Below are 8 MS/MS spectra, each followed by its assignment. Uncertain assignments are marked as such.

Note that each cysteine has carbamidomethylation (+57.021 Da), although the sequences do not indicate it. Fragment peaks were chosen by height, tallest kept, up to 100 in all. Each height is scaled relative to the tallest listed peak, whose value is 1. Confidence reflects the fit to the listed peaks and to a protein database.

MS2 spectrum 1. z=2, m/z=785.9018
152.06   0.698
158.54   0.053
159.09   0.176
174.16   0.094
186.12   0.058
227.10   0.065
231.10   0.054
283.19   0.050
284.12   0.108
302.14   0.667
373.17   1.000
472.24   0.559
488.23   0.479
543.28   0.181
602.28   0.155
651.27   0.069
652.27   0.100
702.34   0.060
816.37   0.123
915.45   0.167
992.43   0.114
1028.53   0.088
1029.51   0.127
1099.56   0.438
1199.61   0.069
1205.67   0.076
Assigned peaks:
488.23 y4
602.28 y5
816.37 y7
915.45 y8
1028.53 y9
1099.56 y10
231.10 b2
302.14 b3
373.17 b4
472.24 b5
543.28 b6
284.12 b3-H2O
227.10 internal PE
Rank 1: (+27.99)-TTAAVALVDVNPEDK [highly likely, 85%]; alternatively something unlisted [less likely, 15%]
Modifications: formylation on the N-terminus
Chemical formula: C67H111N17O26
Theoretical neutral mass: 1569.7886 Da
Protein: Large ribosomal subunit protein eL8 (rpl-7A, Q966C6)
Position in protein: 199-213
Observed mass: 1569.789 Da

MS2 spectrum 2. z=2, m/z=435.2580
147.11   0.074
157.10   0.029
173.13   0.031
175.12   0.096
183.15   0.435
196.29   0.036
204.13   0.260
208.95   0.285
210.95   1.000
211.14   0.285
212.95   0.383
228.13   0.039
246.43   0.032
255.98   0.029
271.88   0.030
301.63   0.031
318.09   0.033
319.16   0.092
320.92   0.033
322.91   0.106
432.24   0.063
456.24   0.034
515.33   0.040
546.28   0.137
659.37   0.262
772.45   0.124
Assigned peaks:
147.11 y1
204.13 y2
319.16 y3
432.24 y4
546.28 y5
659.37 y6
772.45 y7
211.14 b2
183.15 a2
228.13 internal IN
456.24 internal INLD
Rank 1: PLINLDGK [almost certain, 99%]
Modifications: none
Chemical formula: C39H68N10O12
Theoretical neutral mass: 868.5018 Da
Protein: DNA-directed RNA polymerase subunit (rpoa-1, G5ED21)
Position in protein: 740-747
Observed mass: 868.501 Da

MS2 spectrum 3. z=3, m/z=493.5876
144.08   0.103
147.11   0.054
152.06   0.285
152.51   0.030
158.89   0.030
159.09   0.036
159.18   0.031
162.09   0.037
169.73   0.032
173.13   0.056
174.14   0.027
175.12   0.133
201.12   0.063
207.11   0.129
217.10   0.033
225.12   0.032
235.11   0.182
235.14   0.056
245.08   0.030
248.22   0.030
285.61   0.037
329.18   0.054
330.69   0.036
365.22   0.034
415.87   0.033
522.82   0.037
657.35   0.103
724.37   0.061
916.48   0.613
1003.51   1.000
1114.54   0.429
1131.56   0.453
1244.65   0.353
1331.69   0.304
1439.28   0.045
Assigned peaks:
175.12 y1
916.48 y9
1003.51 y10
1131.56 y11
1244.65 y12
1331.69 y13
235.11 b2
1114.54 y11-NH3
217.10 b2-H2O
207.11 a2
173.13 internal SL-CO
201.12 internal SL
329.18 internal SLQ
Rank 1: FSLQSPYGGGRPGR [highly likely, 85%]; alternatively something unlisted [less likely, 15%]
Modifications: none
Chemical formula: C65H99N21O19
Theoretical neutral mass: 1477.7426 Da
Protein: Small ribosomal subunit protein uS4 (rps-9, Q20228)
Position in protein: 158-171
Observed mass: 1477.741 Da

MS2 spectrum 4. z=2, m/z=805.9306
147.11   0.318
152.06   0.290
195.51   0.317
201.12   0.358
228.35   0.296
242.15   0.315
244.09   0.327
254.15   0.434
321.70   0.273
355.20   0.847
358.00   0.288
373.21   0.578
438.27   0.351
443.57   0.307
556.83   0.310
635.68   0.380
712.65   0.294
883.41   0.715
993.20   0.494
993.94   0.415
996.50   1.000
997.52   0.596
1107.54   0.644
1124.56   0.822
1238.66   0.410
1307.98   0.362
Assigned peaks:
147.11 y1
438.27 y3
883.41 y7
996.50 y8
1124.56 y9
201.12 b2
373.21 b4
254.15 b3-H2O
355.20 b4-H2O
242.15 internal LQ
Rank 1: ISATLQLDNTDYKK at M+1 [almost certain, 99%]
Modifications: none
Chemical formula: C70H116N18O25
Theoretical neutral mass: 1608.8359 Da
Protein: glutamate--tRNA ligase (ears-1, Q23315)
Position in protein: 587-600
Observed mass: 1609.847 Da (M+1 peak)

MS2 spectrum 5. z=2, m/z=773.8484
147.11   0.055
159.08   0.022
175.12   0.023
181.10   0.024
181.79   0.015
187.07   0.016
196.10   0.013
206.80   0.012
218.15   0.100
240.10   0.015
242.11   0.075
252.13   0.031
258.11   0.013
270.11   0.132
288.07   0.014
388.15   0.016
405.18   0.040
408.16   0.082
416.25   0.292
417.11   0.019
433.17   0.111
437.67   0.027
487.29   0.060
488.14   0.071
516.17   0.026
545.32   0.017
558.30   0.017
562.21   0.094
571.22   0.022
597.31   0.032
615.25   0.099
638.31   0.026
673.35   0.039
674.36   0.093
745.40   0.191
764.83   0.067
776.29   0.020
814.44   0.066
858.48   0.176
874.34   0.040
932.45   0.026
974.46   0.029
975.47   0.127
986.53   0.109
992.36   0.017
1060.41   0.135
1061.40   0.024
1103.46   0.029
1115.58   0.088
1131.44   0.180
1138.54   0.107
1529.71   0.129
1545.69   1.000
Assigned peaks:
147.11 y1
218.15 y2
416.25 y4
487.29 y5
673.35 y7
932.45 y9
516.17 b5
615.25 b6
874.34 b8
1060.41 b10
1131.44 b11
240.10 internal GEA-H2O
258.11 internal GEA
Rank 1: M(+15.99)AD(-18.01)EAVCVGEAPTAK [more likely than not, 75%]; alternatively M(+15.99)ADE(-18.01)AVCVGEAPTAK [less likely, 10%]; alternatively something unlisted [less likely, 15%]
Protein: Propionyl-CoA carboxylase alpha chain, mitochondrial (pcca-1, Q19842)
Position in protein: 91-105
Observed mass: 1545.682 Da

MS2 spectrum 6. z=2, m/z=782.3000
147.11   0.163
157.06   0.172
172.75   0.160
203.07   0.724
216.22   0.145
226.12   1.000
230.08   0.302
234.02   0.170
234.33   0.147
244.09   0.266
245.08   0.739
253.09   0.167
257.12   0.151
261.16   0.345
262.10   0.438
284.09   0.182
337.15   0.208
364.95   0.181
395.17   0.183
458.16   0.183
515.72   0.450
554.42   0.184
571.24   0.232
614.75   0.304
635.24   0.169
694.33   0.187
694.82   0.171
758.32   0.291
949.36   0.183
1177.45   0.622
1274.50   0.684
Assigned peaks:
262.10 y2
949.36 y9
1177.45 y13
1274.50 y14
203.07 b2
244.09 y2-H2O
245.08 y2-NH3
Rank 1: SDSPGGGGGGHSDSFQD [highly likely, 90%]
Modifications: none
Chemical formula: C61H86N20O29
Theoretical neutral mass: 1562.5870 Da
Protein: Serine/threonine-protein kinase spk-1 (spk-1, Q03563)
Position in protein: 367-383
Observed mass: 1562.585 Da

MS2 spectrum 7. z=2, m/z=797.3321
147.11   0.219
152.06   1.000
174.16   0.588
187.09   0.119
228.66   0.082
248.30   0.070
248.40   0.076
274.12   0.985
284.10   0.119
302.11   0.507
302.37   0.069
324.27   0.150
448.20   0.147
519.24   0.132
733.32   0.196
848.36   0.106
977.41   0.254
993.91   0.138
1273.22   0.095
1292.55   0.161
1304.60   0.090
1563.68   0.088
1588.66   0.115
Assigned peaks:
147.11 y1
448.20 y4
519.24 y5
848.36 y8
977.41 y9
1292.55 y12
302.11 b2
284.10 b2-H2O
274.12 a2
Rank 1: DWSDLEEEAAN(+0.98)ADK [highly likely, 85%]; alternatively something unlisted [less likely, 15%]
Modifications: deamidation on N11
Chemical formula: C66H96N16O30
Theoretical neutral mass: 1592.6478 Da
Protein: FACT complex subunit spt-16 (spt-16, Q9N5R9)
Position in protein: 988-1001
Observed mass: 1592.650 Da

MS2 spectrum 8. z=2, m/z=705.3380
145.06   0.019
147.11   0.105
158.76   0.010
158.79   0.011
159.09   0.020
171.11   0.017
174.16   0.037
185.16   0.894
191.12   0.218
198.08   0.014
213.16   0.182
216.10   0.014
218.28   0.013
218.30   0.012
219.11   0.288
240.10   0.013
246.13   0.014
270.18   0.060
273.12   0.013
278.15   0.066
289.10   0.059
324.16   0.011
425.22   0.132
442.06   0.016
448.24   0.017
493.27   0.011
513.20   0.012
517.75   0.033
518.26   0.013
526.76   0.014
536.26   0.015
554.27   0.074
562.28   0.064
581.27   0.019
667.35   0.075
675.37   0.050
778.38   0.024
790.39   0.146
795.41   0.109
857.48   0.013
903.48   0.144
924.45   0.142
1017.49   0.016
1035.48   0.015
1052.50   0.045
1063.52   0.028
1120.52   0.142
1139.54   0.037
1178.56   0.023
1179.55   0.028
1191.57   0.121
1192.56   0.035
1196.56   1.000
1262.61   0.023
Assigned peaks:
147.11 y1
448.24 y4
562.28 y5
675.37 y6
790.39 y7
903.48 y8
1063.52 y9
1120.52 y10
1191.57 y11
1262.61 y12
219.11 b2
191.12 a2
289.10 internal AGC
Rank 1: FAAGCLDINSS(+27.99)VK [about even, 45%]; alternatively FAAGCLDINS(+27.99)SVK [about even, 45%]
Protein: Propionyl-CoA carboxylase beta chain, mitochondrial (pccb-1, Q20676)
Position in protein: 357-369
Observed mass: 1408.661 Da

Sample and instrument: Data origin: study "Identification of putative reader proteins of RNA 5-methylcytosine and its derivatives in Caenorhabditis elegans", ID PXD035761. Sample source (organism): Caenorhabditis elegans. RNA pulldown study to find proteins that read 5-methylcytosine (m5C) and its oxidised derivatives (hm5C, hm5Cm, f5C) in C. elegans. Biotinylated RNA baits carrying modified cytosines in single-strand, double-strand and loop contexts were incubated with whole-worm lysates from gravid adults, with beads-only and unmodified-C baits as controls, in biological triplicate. Proteins were proteolysed with trypsin. The instrument was Q Exactive. Where isotope peaks gave a fragment's charge, it was converted to its singly charged m/z.